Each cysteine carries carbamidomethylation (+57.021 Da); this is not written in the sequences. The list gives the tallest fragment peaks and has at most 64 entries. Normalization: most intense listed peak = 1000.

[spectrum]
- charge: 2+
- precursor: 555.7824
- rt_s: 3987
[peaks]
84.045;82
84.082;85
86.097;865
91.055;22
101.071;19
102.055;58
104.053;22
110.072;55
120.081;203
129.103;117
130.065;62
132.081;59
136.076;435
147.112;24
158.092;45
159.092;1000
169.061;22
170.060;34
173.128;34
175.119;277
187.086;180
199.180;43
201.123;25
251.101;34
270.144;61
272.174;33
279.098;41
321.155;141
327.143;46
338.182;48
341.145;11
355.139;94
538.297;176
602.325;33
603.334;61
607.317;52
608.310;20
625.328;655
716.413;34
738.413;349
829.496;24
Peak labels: E-H2O immonium (84.045); L/I immonium (86.097); a1 (102.055); Y immonium (136.076); y1-NH3 (158.092); W immonium (159.092); b2-H2O (169.061); LS-CO internal (173.128); y1 (175.119); LS internal (201.123); y2-NH3 (321.155); y2 (338.182); b3-H2O (355.139); y4 (538.297); y5-H2O (607.317); y5 (625.328); y6 (738.413)
Plausible peptides: {"EGWLSSLYR": "99%"}
Calculated mass: 1109.5506 Da; Bonds covered: 5 of 8; Measured neutral mass: 1109.550 Da; Stretches of unproven order: E1-W3, S6-L7

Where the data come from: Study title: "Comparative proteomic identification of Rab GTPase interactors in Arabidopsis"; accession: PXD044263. Species sampled: Arabidopsis thaliana. Recorded for this sample: strain: Col-0; material: roots; treatment: naphthyl acetic acid; dose: 5 µM; time: 3 days after treatment (17 days growth); medium: 0.3x Murashige and Skoog, 1% sucrose, liquid; extract: anti-GFP co-immunoprecipitation of crosslinked microsomes. Enzymatic digestion was performed using trypsin. Data acquired on Q Exactive.